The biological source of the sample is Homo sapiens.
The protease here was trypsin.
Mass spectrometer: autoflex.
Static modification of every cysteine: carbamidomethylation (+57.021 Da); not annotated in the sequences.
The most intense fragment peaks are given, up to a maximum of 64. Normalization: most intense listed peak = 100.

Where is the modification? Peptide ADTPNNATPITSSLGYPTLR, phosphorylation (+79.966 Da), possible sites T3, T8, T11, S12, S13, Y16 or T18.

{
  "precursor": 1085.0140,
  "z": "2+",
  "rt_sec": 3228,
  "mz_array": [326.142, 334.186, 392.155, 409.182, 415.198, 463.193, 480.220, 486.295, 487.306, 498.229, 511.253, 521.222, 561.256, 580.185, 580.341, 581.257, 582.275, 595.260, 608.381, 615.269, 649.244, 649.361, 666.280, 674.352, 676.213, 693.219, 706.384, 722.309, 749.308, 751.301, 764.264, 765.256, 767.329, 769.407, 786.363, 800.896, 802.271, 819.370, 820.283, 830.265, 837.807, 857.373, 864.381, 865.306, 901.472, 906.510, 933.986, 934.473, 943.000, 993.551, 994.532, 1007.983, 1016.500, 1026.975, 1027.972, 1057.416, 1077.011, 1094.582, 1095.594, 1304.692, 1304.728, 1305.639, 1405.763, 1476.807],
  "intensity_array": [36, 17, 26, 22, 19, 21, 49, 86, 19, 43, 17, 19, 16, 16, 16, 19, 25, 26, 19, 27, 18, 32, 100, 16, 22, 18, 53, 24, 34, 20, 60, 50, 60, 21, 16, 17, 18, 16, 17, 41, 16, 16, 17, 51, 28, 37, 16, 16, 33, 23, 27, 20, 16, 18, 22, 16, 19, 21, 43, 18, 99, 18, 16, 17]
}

b6 at 693.219, b7 at 764.264 and y17++ at 901.472 can be explained by T3 but not by T8. Agreement with b7 at 764.264, b8 at 865.306 and y12 at 1304.728 is found for T3 but not for T11. b7 at 764.264, b8 at 865.306 and y12 at 1304.728 will fit T3 but will not fit S12. The site is T3: ADT(ph)PNNATPITSSLGYPTLR.

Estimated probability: 99%
Annotation:
mz,ion
666.280,b7-H3PO4
1304.728,y12
486.295,y4
764.264,b7
767.329,b8-H3PO4
706.384,y6
865.306,b8
498.229,int PNNAT
906.510,y8
326.142,int PNN
943.000,y18-H3PO4++
649.361,y5
901.472,y17++
993.551,y9
1094.582,y10
693.219,b6
1476.807,y14
864.381,b9-H3PO4
1057.416,b10-H2O
1405.763,y13